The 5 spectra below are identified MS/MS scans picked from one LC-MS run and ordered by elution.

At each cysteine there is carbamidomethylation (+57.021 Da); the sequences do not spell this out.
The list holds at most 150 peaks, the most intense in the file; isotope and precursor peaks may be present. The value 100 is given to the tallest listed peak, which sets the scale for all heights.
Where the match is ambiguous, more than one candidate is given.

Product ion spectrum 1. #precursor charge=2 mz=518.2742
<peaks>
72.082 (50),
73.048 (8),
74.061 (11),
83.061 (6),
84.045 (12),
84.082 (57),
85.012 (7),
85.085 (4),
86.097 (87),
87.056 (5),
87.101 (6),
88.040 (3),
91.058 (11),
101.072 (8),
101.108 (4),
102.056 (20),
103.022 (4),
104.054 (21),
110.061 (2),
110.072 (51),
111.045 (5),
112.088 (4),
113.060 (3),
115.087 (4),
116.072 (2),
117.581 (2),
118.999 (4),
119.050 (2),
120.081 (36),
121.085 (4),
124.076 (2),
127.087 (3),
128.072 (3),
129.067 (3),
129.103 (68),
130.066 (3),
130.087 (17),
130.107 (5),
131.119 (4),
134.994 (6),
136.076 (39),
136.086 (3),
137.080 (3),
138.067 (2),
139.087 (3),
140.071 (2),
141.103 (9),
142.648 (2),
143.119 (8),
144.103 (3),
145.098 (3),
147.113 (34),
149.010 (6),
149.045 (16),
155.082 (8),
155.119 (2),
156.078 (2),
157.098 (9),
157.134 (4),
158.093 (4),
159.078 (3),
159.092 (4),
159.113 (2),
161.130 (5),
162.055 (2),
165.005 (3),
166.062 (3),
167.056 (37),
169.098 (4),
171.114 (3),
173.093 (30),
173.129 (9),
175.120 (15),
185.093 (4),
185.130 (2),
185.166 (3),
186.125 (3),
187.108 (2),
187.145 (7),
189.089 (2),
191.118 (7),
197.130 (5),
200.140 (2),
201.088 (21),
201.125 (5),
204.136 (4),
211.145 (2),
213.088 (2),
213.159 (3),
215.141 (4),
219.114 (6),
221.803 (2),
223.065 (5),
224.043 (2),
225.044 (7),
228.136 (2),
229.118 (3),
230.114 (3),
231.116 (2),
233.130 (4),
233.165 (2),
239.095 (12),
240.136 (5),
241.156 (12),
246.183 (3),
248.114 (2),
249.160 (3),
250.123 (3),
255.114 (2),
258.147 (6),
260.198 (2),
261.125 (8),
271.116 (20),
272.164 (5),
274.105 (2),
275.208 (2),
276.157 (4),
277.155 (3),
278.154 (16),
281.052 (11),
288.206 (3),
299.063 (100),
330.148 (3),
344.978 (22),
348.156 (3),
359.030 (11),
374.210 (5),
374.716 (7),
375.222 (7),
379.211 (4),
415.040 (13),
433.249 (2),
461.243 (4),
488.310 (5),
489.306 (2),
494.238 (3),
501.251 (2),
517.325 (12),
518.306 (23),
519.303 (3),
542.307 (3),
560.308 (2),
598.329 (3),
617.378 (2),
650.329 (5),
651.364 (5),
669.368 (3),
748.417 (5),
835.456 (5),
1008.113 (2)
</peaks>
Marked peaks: 147.11 [y1], 276.16 [y2], 375.22 [y3], 488.31 [y4], 651.36 [y5], 748.42 [y6], 374.72 [y6++], 835.46 [y7], 201.09 [b2], 129.10 [y1-H2O], 130.09 [y1-NH3], 258.15 [y2-H2O], 173.09 [a2], 348.16 [internal SPY], 374.21 [internal PYL], 461.24 [internal SPYL], 72.08 [imm(V)], 84.05 [imm(E-H2O)], 84.08 [imm(K-NH3)], 86.10 [imm(L/I)], 101.11 [imm(K)], 102.06 [imm(E)], 136.08 [imm(Y)], 85.09 [imm(K-NH3) iso1], 87.10 [imm(L/I) iso1], 130.11 [y1-H2O iso1], 137.08 [imm(Y) iso1]
Likeliest peptide: AESPYLVEK
Estimated probability: 0.99
Residues whose order the peaks leave open: A1-E2

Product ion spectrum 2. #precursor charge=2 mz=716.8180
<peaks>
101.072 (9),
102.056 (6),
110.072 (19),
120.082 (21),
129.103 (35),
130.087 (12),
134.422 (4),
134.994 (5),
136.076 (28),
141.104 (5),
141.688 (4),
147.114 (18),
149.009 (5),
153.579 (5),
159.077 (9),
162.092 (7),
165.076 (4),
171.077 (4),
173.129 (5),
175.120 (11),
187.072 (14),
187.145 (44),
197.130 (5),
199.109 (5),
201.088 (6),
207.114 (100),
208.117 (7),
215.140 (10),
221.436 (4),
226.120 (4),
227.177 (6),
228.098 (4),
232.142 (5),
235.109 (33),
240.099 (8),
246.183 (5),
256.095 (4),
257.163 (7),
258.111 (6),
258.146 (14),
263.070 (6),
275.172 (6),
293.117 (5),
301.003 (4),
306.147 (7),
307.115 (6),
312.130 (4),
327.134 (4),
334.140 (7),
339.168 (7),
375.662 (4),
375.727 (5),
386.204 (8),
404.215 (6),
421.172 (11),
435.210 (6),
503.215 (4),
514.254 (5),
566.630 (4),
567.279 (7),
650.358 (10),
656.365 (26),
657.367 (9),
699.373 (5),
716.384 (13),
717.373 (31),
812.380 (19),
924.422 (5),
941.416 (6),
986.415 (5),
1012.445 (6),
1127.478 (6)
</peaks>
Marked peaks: 147.11 [y1], 275.17 [y2], 404.22 [y3], 567.28 [y4], 812.38 [y7], 941.42 [y8], 1012.45 [y9], 1127.48 [y10], 235.11 [b2], 306.15 [b3], 421.17 [b4], 129.10 [y1-H2O], 130.09 [y1-NH3], 257.16 [y2-H2O], 258.15 [y2-NH3], 386.20 [y3-H2O], 207.11 [a2], 159.08 [internal AD-CO], 187.07 [internal AD], 201.09 [internal AE], 240.10 [internal EQ-H2O], 258.11 [internal EQ], 334.14 [internal FAD], 101.07 [imm(Q)], 102.06 [imm(E)], 120.08 [imm(F)], 136.08 [imm(Y)], 208.12 [a2 iso1]
Likeliest peptide: SFADAEGSTYEQK
Estimated probability: 0.99
Residues whose order the peaks leave open: S1-F2, G7-T9

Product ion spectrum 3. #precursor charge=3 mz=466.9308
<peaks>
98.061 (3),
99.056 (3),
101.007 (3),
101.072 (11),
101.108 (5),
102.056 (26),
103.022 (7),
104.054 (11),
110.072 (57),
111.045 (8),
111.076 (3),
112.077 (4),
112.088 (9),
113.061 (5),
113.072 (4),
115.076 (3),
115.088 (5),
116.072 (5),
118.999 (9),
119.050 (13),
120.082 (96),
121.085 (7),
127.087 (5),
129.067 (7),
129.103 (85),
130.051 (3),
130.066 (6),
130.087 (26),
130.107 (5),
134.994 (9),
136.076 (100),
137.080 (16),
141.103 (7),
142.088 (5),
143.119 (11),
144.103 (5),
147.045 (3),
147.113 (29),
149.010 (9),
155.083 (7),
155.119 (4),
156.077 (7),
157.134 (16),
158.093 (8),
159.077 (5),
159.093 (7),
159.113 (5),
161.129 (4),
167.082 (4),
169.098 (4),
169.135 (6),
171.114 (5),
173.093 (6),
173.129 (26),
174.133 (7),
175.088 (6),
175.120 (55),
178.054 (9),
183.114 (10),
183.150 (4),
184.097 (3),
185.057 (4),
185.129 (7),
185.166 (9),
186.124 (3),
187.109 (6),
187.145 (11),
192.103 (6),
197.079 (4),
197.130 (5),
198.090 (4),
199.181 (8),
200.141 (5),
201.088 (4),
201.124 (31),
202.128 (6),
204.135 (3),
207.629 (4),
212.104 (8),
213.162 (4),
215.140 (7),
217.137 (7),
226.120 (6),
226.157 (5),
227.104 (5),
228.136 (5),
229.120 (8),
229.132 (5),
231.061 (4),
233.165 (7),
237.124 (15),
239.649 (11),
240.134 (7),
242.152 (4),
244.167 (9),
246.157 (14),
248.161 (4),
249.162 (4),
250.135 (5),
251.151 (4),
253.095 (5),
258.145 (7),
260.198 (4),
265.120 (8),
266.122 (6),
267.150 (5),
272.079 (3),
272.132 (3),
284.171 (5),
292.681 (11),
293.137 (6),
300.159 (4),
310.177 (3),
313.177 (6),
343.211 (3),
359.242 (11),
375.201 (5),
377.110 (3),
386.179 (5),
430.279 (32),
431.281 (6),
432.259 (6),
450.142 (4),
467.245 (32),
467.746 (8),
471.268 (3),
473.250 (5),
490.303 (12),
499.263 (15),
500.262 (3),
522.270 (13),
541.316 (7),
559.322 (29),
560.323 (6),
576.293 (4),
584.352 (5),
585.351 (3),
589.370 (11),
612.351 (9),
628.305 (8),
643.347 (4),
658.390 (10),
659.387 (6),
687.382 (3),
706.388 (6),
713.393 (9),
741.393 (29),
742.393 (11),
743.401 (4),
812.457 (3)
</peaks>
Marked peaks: 175.12 [y1], 246.16 [y2], 359.24 [y3], 430.28 [y4], 559.32 [y5], 658.39 [y6], 643.35 [y11++], 228.14 [b2], 499.26 [b4], 250.14 [b4++], 612.35 [b5], 741.39 [b6], 158.09 [y1-NH3], 229.13 [y2-NH3], 541.32 [y5-H2O], 200.14 [a2], 471.27 [a4], 584.35 [a5], 713.39 [a6], 102.06 [imm(E)], 112.09 [imm(R-NH3)], 431.28 [y4 iso1], 500.26 [b4 iso1], 560.32 [y5 iso1], 585.35 [a5 iso1], 742.39 [b6 iso1], 743.40 [b6 iso2]
Likeliest peptide: LNRDIEVEAIAR
Estimated probability: 0.99
Residues whose order the peaks leave open: R3-D4

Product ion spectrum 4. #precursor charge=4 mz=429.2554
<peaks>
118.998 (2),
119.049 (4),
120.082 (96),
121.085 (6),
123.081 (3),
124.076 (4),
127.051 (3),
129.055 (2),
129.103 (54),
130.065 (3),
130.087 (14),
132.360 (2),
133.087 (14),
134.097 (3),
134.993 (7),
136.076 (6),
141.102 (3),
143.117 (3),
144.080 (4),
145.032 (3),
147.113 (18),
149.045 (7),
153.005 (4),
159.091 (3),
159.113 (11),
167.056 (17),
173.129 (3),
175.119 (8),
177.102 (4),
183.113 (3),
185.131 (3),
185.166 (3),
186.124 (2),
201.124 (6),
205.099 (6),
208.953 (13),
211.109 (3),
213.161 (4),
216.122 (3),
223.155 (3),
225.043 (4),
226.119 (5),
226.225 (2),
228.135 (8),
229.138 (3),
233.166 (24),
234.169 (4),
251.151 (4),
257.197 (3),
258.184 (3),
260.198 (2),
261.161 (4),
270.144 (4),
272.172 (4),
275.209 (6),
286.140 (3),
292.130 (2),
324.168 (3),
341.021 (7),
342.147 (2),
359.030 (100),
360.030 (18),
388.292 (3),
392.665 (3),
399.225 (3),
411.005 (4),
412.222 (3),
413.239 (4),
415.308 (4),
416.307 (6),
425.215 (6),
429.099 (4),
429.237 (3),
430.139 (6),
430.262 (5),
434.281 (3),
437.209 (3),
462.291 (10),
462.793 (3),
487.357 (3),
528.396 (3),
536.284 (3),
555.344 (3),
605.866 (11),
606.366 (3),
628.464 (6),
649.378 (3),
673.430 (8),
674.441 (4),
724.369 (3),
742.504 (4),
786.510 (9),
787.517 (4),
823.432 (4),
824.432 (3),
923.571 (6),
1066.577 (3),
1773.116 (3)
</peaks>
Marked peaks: 147.11 [y1], 275.21 [y2], 388.29 [y3], 487.36 [y4], 673.43 [y6], 786.51 [y7], 923.57 [y8], 462.29 [y8++], 555.34 [y10++], 605.87 [y11++], 261.16 [b2], 129.10 [y1-H2O], 130.09 [y1-NH3], 257.20 [y2-H2O], 258.18 [y2-NH3], 233.17 [a2], 286.14 [internal ADV], 292.13 [internal FGS], 324.17 [internal SVH], 399.23 [internal IADV], 425.22 [internal TSVH], 120.08 [imm(F)], 121.09 [imm(F) iso1], 234.17 [a2 iso1], 462.79 [y8++ iso1], 606.37 [y11++ iso1], 787.52 [y7 iso1]
Likeliest peptide: LFGSVTSVHIADVLKK
Estimated probability: 0.99
Residues whose order the peaks leave open: L1-F2, G3-V5, S7-V8, A11-D12

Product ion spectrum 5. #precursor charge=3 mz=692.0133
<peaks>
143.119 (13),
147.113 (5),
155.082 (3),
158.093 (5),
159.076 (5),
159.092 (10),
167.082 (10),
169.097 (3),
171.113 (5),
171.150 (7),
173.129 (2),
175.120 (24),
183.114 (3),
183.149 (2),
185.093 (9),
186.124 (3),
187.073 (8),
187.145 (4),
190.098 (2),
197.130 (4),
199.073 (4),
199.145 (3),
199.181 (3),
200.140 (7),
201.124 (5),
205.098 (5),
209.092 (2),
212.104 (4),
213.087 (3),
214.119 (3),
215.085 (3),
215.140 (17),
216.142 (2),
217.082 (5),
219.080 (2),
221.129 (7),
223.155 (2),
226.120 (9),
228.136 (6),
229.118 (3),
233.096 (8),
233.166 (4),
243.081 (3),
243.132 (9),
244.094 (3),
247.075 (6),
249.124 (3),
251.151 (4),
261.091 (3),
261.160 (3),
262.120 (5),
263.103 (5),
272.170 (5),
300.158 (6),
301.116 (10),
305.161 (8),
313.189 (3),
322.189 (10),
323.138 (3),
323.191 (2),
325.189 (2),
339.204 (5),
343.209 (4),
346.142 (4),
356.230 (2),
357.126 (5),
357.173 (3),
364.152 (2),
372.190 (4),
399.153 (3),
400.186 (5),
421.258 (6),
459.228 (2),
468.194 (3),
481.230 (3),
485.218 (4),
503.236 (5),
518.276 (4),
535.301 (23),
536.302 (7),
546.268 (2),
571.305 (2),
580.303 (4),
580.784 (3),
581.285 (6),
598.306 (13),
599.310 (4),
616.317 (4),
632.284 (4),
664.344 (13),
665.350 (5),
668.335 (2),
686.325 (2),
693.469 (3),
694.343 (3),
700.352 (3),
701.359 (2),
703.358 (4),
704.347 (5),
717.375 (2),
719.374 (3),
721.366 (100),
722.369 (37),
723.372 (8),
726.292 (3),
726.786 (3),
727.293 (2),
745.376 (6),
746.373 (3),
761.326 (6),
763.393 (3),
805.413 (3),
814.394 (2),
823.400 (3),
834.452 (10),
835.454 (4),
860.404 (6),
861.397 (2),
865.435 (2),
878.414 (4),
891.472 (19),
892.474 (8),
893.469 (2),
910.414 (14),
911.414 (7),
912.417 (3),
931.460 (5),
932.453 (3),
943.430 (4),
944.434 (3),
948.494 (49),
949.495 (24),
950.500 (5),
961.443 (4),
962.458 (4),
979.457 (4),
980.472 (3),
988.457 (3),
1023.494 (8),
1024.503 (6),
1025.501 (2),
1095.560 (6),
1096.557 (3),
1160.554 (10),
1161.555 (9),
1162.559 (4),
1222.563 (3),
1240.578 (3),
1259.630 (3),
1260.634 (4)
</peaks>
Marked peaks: 175.12 [y1], 322.19 [y2], 421.26 [y3], 535.30 [y4], 664.34 [y5], 721.37 [y6], 834.45 [y7], 891.47 [y8], 948.49 [y9], 1095.56 [y10], 261.09 [b2], 616.32 [b5], 878.41 [b7], 979.46 [b8], 1240.58 [b11], 158.09 [y1-NH3], 305.16 [y2-NH3], 518.28 [y4-NH3], 703.36 [y6-H2O], 931.46 [y9-NH3], 243.08 [b2-H2O], 357.13 [b3-H2O], 485.22 [b4-H2O], 598.31 [b5-H2O], 745.38 [b6-H2O], 860.40 [b7-H2O], 961.44 [b8-H2O], 481.23 [b8-H2O++], 1222.56 [b11-H2O], 233.10 [a2], 143.12 [internal GI-CO], 159.08 [internal GE-CO], 171.11 [internal GI], 186.12 [internal NV-CO], 187.07 [internal GE], 199.07 [internal DT-H2O], 205.10 [internal FG], 214.12 [internal NV], 217.08 [internal DT], 221.13 [internal TF-CO], 228.14 [internal GGI], 233.17 [internal LF-CO], 244.09 [internal EN], 249.12 [internal TF], 261.16 [internal LF], 262.12 [internal FGG], 263.10 [internal FD], 300.16 [internal IGE], 301.12 [internal GEN], 346.14 [internal FDT-H2O], 356.23 [internal NKL], 364.15 [internal FDT], 400.19 [internal GENV], 323.19 [y2 iso1], 536.30 [y4 iso1], 599.31 [b5-H2O iso1], 665.35 [y5 iso1], 722.37 [y6 iso1], 723.37 [y6 iso2], 746.37 [b6-H2O iso1], 835.45 [y7 iso1], 892.47 [y8 iso1], 949.50 [y9 iso1], 950.50 [y9 iso2], 1096.56 [y10 iso1]
Likeliest peptide: EMNKLFDTFGGIGENVFR
Estimated probability: 0.99
Residues whose order the peaks leave open: E1-M2, N3-L5, F6-D7

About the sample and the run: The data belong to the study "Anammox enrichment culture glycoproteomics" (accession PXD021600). The study's record names Candidatus Kuenenia stuttgartensis and Candidatus Brocadia sapporoensis. The protease used was trypsin. Data were collected with HCD fragmentation on Q Exactive.